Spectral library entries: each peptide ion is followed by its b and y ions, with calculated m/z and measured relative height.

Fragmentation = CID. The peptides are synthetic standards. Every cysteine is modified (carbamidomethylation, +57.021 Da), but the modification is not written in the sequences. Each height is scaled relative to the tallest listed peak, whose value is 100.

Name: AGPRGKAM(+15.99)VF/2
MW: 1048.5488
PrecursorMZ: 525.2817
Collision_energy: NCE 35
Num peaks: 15
166.086 1 y1
265.155 6 y2
319.690 2 b7^2
382.220 5 b4
393.208 14 b8^2
412.190 4 y3
439.241 2 b5
442.742 100 b9^2
461.252 6 y8^2
483.227 2 y4
489.763 2 y9^2
567.336 17 b6
638.373 13 b7
668.344 2 y6
785.409 8 b8

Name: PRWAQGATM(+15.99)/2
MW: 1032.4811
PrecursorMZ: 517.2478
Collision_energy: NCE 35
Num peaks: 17
166.053 45 y1
254.161 20 b2
267.101 65 y2
320.172 6 b5^2
338.138 6 y3
384.201 6 b7^2
395.159 25 y4
434.725 27 b8^2
440.240 8 b3
511.278 27 b4
523.218 2 y5
594.255 4 y6
639.336 75 b5
696.358 14 b6
767.395 94 b7
780.334 16 y7
868.442 100 b8

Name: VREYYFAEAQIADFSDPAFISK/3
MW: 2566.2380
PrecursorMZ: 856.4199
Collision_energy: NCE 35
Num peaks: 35
347.229 11 y3
429.711 1 b6^2
494.297 6 y4
529.751 2 b8^2
548.283 2 b4
565.334 4 y5
599.293 1 y11^2
629.299 7 b10^2
655.835 5 y12^2
662.387 34 y6
685.841 32 b11^2
711.346 5 b5
719.864 4 y13^2
721.359 24 b12^2
755.383 1 y14^2
777.414 36 y7
778.873 29 b13^2
864.446 8 y8
895.923 32 b15^2
929.452 4 b7
953.436 34 b16^2
1001.963 2 b17^2
1010.489 1 y18^2
1011.515 17 y9
1037.481 12 b18^2
1058.494 8 b8
1111.016 50 b19^2
1126.542 31 y10
1129.531 6 b9
1167.557 100 b20^2
1197.579 37 y11
1211.073 12 b21^2
1257.590 7 b10
1310.663 6 y12
1370.674 3 b11

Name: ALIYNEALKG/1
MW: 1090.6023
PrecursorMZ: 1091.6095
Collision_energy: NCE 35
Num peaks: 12
388.255 8 y4
461.276 12 b4
517.298 8 y5
575.319 6 b5
631.341 12 y6
704.361 37 b6
775.398 100 b7
794.404 25 y7
888.483 92 b8
907.488 11 y8
1016.578 20 b9
1020.572 3 y9

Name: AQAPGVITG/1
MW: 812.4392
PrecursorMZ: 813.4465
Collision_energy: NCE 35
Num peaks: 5
524.283 21 b6
543.314 100 y6
614.351 25 y7
637.367 53 b7
738.414 24 b8

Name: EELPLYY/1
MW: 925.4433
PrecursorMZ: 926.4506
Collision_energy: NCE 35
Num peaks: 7
345.145 9 y2
458.229 1 y3
469.229 2 b4
555.281 99 y4
582.313 10 b5
668.365 14 y5
745.377 100 b6

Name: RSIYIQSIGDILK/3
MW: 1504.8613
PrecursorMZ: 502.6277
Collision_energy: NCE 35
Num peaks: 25
147.113 2 y1
260.197 3 y2
317.190 25 b5^2
329.710 8 y6^2
357.224 3 b3
373.281 17 y3
381.219 47 b6^2
424.735 23 b7^2
437.256 23 y8^2
481.277 30 b8^2
488.308 9 y4
493.798 11 y9^2
520.288 42 b4
545.329 100 y5
567.301 2 b10^2
575.329 1 y10^2
623.843 8 b11^2
631.871 1 y11^2
633.372 37 b5
658.413 34 y6
680.385 20 b12^2
745.445 62 y7
761.430 11 b6
848.462 6 b7
873.504 7 y8

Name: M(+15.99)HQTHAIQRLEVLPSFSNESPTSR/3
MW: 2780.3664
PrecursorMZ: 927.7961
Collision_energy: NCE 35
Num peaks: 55
285.102 2 b2
395.688 2 y7^2
413.160 3 b3
439.204 1 y8^2
460.251 4 y4
482.227 2 b8^2
512.738 2 y9^2
514.208 2 b4
547.283 13 y5
556.254 1 y10^2
560.277 4 b9^2
604.781 18 y11^2
616.819 8 b10^2
651.267 4 b5
661.323 5 y12^2
676.326 7 y6
681.341 33 b11^2
722.304 11 b6
730.875 55 b12^2
775.378 3 y14^2
787.417 93 b13^2
790.369 8 y7
831.920 3 y15^2
835.388 11 b7
835.943 7 b14^2
877.401 13 y8
879.459 11 b15^2
909.971 24 y16^2
952.994 2 b16^2
963.447 4 b8
974.000 4 y17^2
996.510 3 b17^2
1024.469 8 y9
1030.542 14 y18^2
1053.531 4 b18^2
1066.061 18 y19^2
1111.501 10 y10
1118.052 7 b19^2
1119.548 2 b9
1134.590 22 y20^2
1161.568 7 b20^2
1185.114 41 y21^2
1208.554 100 y11
1210.095 20 b21^2
1232.632 2 b10
1249.143 30 y22^2
1260.619 2 b22^2
1304.135 2 b23^2
1317.673 3 y23^2
1321.638 16 y12
1420.707 8 y13
1460.743 3 b12
1549.749 3 y14
1573.827 6 b13
1662.833 1 y15

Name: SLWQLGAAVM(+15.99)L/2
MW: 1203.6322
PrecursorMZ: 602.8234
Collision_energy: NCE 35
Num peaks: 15
279.137 39 y2
378.206 28 y3
387.203 15 b3
449.243 100 y4
515.261 35 b4
520.280 22 y5
577.301 98 y6
628.345 65 b5
685.367 13 b6
690.385 46 y7
756.404 89 b7
818.444 15 y8
827.441 24 b8
926.509 33 b9
1073.545 11 b10

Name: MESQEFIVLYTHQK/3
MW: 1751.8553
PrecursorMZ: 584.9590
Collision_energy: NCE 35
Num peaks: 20
261.090 16 b2
275.171 4 y2
395.216 3 y6^2
412.230 4 y3
444.751 3 y7^2
513.278 5 y4
574.827 3 y9^2
605.224 1 b5
639.348 5 y10^2
676.341 12 y5
703.377 8 y11^2
739.853 3 b12^2
746.893 100 y12^2
752.292 3 b6
789.425 8 y6
803.882 5 b13^2
811.415 85 y13^2
865.376 4 b7
888.494 5 y7
964.444 4 b8

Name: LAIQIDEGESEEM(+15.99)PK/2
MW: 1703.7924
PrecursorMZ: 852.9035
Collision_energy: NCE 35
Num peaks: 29
244.166 2 y2
298.213 5 b3
391.201 13 y3
426.271 19 b4
520.244 11 y4
526.216 1 y9^2
539.355 18 b5
583.730 2 y10^2
640.272 3 y11^2
649.286 13 y5
654.382 12 b6
704.301 30 y12^2
736.318 37 y6
760.843 40 y13^2
783.425 19 b7
796.361 3 y14^2
840.446 5 b8
865.361 10 y7
922.382 62 y8
969.489 19 b9
1051.425 28 y9
1056.521 6 b10
1166.452 100 y10
1185.563 6 b11
1279.536 58 y11
1314.606 12 b12
1407.594 14 y12
1461.641 24 b13
1520.678 1 y13

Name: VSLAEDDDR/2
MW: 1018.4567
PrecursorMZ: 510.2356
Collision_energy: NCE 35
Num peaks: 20
175.119 7 y1
187.108 15 b2
260.604 2 y4^2
290.146 17 y2
300.192 10 b3
325.125 2 y5^2
360.643 1 y6^2
371.229 21 b4
405.173 12 y3
417.185 70 y7^2
460.701 11 y8^2
500.271 78 b5
520.200 29 y4
615.298 6 b6
649.242 84 y5
720.279 100 y6
730.325 16 b7
833.364 62 y7
845.352 3 b8
920.396 19 y8